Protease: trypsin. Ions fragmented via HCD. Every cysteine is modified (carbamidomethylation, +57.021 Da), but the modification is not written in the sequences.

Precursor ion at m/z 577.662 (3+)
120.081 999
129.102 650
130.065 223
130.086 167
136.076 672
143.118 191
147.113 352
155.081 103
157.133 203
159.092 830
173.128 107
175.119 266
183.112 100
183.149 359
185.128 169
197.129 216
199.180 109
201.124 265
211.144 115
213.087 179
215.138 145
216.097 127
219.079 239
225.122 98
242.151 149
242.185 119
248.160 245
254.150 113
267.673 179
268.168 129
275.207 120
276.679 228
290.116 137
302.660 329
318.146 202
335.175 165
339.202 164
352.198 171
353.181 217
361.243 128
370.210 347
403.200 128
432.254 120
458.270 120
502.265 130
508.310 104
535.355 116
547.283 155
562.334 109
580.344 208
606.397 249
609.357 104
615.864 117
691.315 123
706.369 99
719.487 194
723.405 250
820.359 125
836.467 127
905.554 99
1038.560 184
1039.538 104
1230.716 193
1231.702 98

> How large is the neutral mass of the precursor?
A neutral mass of 1729.964 Da follows from (m/z − 1.00728) × 3.

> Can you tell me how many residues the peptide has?
15 residues.

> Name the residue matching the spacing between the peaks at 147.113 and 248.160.
The gap equals 101.047 and corresponds to threonine (T), which has a residue mass of 101.048.

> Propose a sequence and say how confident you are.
{"QLQPIISDLNTFLTK": "99%"}

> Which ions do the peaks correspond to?
imm. F = 120.081, y1-H2O = 129.102, y1-NH3 = 130.086, y1 = 147.113, b2-NH3 = 225.122, b2 = 242.151, y2 = 248.160, int. LQP = 339.202, b3-H2O = 352.198, b3-NH3 = 353.181, y3 = 361.243, b3 = 370.210, y4 = 508.310, b5-H2O = 562.334, b5 = 580.344, y5 = 609.357, y6-NH3 = 706.369, y6 = 723.405, y9 = 1038.560

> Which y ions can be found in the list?
y1, y2, y3, y4, y5, y6 and y9.

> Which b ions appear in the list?
b2, b3 and b5.